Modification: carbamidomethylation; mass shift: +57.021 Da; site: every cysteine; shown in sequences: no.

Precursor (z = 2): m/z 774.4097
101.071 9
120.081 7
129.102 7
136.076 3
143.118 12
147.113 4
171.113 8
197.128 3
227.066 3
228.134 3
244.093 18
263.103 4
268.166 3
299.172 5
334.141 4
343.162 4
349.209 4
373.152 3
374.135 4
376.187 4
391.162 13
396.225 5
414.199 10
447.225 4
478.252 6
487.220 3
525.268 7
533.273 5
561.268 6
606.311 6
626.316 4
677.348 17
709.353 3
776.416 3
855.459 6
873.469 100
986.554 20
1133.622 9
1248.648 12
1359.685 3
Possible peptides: no reliable match

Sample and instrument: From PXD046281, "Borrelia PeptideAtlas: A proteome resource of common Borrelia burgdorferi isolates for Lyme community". The sample analysed here came from Borreliella burgdorferi. Sample details: run type: fraction series; strain: B31-5A4; extract: total proteome, high pH reversed-phase fractionation; fraction: fraction 5.